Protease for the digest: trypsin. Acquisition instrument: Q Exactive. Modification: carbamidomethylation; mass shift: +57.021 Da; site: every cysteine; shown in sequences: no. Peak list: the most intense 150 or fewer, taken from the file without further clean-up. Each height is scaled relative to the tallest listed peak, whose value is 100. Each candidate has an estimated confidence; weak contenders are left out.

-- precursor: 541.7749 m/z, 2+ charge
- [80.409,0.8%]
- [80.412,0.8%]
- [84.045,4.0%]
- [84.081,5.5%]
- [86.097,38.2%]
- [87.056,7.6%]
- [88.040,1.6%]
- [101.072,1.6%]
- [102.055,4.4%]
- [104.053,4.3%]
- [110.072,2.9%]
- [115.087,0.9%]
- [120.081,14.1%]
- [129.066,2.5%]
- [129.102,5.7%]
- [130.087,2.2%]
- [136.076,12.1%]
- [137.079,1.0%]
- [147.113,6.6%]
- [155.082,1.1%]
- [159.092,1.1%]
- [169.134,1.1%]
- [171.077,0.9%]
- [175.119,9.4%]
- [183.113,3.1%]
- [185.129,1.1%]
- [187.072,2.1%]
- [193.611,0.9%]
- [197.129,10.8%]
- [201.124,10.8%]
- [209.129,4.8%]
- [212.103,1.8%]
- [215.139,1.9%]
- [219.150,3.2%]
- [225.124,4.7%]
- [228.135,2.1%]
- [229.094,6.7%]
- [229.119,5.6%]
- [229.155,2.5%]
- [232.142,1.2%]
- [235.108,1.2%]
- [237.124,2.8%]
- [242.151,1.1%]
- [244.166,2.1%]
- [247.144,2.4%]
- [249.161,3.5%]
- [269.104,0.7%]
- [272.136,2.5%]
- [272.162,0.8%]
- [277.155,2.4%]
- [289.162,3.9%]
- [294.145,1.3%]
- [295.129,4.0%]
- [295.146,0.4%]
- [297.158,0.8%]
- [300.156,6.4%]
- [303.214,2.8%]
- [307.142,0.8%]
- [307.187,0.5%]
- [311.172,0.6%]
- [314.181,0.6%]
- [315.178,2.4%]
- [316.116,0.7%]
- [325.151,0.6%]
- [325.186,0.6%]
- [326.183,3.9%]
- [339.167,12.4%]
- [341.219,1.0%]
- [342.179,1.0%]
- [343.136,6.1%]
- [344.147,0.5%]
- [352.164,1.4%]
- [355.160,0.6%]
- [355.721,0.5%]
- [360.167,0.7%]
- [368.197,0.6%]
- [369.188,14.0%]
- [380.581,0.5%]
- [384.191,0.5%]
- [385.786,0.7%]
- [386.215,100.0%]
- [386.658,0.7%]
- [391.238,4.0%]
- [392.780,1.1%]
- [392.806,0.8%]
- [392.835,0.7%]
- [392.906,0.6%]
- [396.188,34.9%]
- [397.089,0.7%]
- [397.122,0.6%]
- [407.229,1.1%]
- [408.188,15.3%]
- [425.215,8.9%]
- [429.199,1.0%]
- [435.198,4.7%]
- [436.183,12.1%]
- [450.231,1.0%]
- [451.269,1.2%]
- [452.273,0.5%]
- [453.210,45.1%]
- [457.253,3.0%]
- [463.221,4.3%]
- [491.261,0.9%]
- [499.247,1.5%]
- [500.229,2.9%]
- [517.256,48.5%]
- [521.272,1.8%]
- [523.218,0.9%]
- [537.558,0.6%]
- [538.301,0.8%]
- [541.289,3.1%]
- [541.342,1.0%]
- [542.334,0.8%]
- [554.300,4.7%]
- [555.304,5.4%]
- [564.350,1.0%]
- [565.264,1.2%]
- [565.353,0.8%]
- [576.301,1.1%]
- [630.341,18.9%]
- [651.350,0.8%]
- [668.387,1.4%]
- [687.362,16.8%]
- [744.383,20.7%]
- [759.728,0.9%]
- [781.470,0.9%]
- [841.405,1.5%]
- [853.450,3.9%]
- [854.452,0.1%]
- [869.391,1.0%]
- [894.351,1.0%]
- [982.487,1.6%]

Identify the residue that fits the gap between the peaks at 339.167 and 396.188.
The observed gap, 57.021, agrees with the residue mass of glycine (G), 57.021.

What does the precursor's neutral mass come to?
The m/z less the proton mass (1.00728), all multiplied by 2, is 1081.535 Da.

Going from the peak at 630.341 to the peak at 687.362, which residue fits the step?
gap=57.021; residue=glycine (G); residue mass=57.021

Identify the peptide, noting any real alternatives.
(pyro)-QINGGLMPGGR
How sure: 99%

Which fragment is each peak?
175.119  y1
232.142  y2
289.162  y3
386.215  y4
517.256  y5
630.341  y6
687.362  y7
744.383  y8
225.124  b2
339.167  b3
396.188  b4
453.210  b5
272.136  y3-NH3
369.188  y4-NH3
500.229  y5-NH3
841.405  y9-NH3
435.198  b5-H2O
436.183  b5-NH3
84.045  a1
197.129  a2
311.172  a3
425.215  a5
155.082  int. PG
212.103  int. PGG
228.135  int. IN
229.094  int. NGG
342.179  int. INGG
86.097  L/I immonium
87.056  N immonium
101.072  Q immonium
104.053  M immonium

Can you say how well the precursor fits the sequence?
Calculation gives m/z 541.7742, hence an error of +1.3 ppm.

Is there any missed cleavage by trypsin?
Missed cleavages: none.